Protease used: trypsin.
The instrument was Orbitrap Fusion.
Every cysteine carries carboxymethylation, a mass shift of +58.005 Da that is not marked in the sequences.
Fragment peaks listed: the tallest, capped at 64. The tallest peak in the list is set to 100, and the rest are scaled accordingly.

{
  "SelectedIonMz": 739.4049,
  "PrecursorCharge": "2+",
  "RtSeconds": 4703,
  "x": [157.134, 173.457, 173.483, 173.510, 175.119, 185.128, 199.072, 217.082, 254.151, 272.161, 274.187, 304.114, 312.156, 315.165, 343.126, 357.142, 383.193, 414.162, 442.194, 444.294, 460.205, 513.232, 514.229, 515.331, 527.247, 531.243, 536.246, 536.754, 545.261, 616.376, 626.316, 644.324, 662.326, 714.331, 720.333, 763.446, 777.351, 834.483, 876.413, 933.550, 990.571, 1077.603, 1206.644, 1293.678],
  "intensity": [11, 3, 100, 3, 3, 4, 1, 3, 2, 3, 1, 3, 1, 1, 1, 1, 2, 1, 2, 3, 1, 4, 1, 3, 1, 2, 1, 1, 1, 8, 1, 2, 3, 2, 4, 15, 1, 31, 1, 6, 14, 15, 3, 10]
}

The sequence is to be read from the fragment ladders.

The precursor m/z of 739.4049 at charge 2+ translates to a neutral mass of 1476.795 Da.

Stepping through the y ions from the C-terminus, beginning from water plus a proton (19.018):
y1 175.119: +156.101 = R
y2 274.187: +99.068 = V
y4 444.294: +170.107 = tentatively A + V, or G + L/I, order unknown
y5 515.331: +71.037 = A
y6 616.376: +101.045 = T
y7 763.446: +147.070 = F
y8 834.483: +71.037 = A
y9 933.550: +99.067 = V
y10 990.571: +57.021 = G
y11 1077.603: +87.032 = S
y12 1206.644: +129.041 = E
y13 1293.678: +87.034 = S
What is left from the last y ion to MH+: 184.12 = tentatively A + L/I, order unknown

b series | from N-terminus | start H+ (1.007):
b2 185.128: +184.121 = tentatively A + L/I, order unknown
b3 272.161: +87.033 = S
b ion 545.261: +273.100 = tentatively S + W, order unknown
b ion 644.324: +99.063 = V

These steps get as far as (184.121 Da)SESGVAFTA(170.107 Da)VR, leaving the gaps open.

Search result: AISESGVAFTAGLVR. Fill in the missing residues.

184.121 = AI (calculated 184.121)
170.107 = GL (calculated 170.106)
Peptide mass: 1476.794 Da (calculated).

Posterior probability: 0.99
Explained peaks: y1 +R (175.119) | y2 +V (274.187) | y4 +GL (444.294) | y5 +A (515.331) | y6 +T (616.376) | y7 +F (763.446) | y8 +A (834.483) | y9 +V (933.550) | y10 +G (990.571) | y11 +S (1077.603) | y12 +E (1206.644) | y13 +S (1293.678) | b2 +AI (185.128) | b3 +S (272.161) | b6 +ESG (545.261) | b7 +V (644.324) | b3-18 (254.151) | b4-18 (383.193) | b6-18 (527.247) | b7-18 (626.316) | a2 (157.134) | internal SE-18 (199.072) | internal SE (217.082) | internal SES (304.114) | internal SGVA (315.165)